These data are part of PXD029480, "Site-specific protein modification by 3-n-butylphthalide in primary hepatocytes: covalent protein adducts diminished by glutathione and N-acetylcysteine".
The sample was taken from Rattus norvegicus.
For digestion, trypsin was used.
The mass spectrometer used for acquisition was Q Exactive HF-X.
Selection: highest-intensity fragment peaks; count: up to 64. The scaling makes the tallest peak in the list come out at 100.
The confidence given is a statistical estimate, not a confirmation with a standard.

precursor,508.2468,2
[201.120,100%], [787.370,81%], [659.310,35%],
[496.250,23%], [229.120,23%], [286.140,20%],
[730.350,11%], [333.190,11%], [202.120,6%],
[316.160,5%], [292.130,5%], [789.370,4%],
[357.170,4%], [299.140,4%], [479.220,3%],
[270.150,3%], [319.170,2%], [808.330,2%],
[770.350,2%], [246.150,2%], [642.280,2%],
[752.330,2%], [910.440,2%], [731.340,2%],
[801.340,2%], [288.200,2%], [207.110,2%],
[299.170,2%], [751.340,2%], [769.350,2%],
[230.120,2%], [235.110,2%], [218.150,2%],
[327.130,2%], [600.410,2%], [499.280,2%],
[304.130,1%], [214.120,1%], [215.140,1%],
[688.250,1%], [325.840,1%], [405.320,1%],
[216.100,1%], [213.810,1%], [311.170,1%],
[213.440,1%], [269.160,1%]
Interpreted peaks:
201.12 a2
229.12 b2
286.14 b3
292.13 internal GAY
316.16 y3-NH3
333.19 y3
357.17 b4
479.22 y4-NH3
496.25 y4
642.28 y5-NH3
659.31 y5
730.35 y6
752.33 b7-H2O
769.35 y7-H2O
770.35 b7
787.37 y7
Proposed peptide: DLGAYYSAR
Match probability: 99%
Alternative assignments: none
Mods: none
Calculated mass: 1014.4771 Da
Share of listed intensity explained: 84%
Cleavages seen: 6 of 8
Protein match: NADH dehydrogenase [ubiquinone] 1 beta subcomplex subunit 10 (Ndufb10, A6HCX0)
Measured neutral mass: 1014.479 Da
Residues whose order the peaks leave open: D1-L2, A8-R9